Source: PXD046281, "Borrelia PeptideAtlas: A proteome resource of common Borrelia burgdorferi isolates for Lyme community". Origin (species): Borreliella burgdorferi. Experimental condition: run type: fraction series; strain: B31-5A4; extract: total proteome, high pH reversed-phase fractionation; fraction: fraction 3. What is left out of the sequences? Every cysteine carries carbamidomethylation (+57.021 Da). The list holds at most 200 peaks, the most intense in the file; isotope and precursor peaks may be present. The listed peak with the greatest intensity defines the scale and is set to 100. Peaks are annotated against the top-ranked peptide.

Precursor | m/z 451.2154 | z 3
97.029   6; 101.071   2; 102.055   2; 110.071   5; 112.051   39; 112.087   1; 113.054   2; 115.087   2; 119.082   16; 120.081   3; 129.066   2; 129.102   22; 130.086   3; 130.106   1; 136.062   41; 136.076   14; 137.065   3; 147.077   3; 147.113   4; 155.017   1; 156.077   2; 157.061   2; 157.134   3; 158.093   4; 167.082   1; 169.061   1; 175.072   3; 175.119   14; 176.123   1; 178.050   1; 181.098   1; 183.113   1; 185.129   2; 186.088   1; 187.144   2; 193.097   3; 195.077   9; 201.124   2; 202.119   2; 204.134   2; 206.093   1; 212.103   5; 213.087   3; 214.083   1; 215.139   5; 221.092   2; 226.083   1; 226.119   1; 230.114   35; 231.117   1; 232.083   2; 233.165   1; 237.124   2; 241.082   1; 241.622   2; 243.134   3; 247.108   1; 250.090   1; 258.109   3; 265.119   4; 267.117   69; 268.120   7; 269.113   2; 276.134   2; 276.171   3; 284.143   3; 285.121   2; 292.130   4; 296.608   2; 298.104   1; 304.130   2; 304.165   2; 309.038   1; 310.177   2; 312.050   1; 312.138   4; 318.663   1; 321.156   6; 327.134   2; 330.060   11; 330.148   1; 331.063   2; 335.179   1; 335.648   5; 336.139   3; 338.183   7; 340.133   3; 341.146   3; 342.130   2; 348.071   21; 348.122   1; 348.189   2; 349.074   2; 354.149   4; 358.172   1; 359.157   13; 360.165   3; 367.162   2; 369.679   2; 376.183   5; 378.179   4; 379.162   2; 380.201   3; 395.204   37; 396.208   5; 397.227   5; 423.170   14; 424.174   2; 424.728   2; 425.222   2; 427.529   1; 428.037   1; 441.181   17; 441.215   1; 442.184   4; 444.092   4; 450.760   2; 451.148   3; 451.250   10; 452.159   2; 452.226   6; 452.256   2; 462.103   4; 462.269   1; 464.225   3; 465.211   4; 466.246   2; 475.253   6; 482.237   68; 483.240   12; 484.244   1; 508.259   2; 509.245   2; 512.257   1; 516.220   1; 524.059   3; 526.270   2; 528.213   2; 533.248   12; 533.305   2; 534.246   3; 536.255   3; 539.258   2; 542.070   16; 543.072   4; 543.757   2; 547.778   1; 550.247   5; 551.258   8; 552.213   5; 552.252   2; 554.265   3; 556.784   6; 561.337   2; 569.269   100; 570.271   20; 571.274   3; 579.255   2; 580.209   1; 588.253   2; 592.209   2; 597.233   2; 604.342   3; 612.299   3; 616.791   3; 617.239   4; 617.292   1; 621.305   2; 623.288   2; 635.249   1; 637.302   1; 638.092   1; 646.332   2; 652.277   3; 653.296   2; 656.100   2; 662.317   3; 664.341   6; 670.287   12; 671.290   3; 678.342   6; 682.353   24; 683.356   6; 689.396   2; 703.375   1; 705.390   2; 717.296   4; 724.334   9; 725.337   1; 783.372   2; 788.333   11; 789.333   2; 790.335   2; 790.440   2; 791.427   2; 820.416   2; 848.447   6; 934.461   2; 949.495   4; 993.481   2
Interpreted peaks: 101.07 Imm-Q; 120.08 Imm-F; 129.07 y1-H2O; 136.08 Imm-Y; 147.08 y1; 348.19 a3; 358.17 b3-H2O; 359.16 b3-NH3; 360.17 b3-NH3 isotope; 376.18 b3; 423.17 y3-H2O; 424.17 y3-H2O isotope; 441.18 y3; 442.18 y3 isotope; 536.26 y8-H2O^2+; 551.26 y4-H2O; 552.25 y4-NH3; 569.27 y4; 570.27 y4 isotope; 571.27 y4 2nd isotope; 652.28 b5-H2O; 670.29 b5; 671.29 b5 isotope; 682.35 y5; 683.36 y5 isotope; 783.37 b6
Sequences that fit:
  FN[Deamidated]LT[Phospho]LLKYMQ	very strong
Modifications: deamidation on N2 and phosphorylation on T4 | Monoisotopic mass: 1350.6295 Da | Precursor mass error: -3.8 ppm | Intensity explained: 24% | Cleavages seen: 5 of 9 | Observed mass: 1350.624 Da | Order not fixed by the main ion series: F1-L3, T4-L5, Y8-M9